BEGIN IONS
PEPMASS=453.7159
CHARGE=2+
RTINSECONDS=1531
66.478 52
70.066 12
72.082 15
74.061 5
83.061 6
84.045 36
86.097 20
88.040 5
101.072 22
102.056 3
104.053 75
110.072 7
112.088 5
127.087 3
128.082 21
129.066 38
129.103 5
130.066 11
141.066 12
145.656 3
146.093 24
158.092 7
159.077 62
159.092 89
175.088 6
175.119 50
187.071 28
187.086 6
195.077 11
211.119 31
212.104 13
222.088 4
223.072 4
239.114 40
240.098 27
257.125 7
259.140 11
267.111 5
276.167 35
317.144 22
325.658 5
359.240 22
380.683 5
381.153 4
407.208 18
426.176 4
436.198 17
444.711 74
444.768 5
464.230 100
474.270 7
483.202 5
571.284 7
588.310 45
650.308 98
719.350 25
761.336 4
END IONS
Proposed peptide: QQWGMTR, probability 99%
Formula: C38H59N13O11S; Calculated mass: 905.4178 Da; Backbone bonds with an ion: 5 of 6; Neutral mass: 905.417 Da; Residues whose order the peaks leave open: none
Annotated peaks:
74.06 → immonium T
84.05 → immonium Q-NH3
101.07 → a1
104.05 → immonium M
112.09 → immonium R-NH3
158.09 → y1-NH3
159.09 → immonium W
175.12 → y1
239.11 → b2-H2O
240.10 → b2-NH3
257.13 → b2
259.14 → y2-NH3
276.17 → y2
317.14 → y5-NH3(2+)
325.66 → y5(2+)
380.68 → y6-H2O(2+)
407.21 → y3
426.18 → b3-NH3
444.71 → precursor-H2O(2+)
464.23 → y4
483.20 → b4-NH3
650.31 → y5
761.34 → y6-NH3

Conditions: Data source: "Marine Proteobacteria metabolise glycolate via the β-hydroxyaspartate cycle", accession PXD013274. Taxonomy: Paracoccus denitrificans PD1222. For digestion, trypsin was used. The instrument was Q Exactive.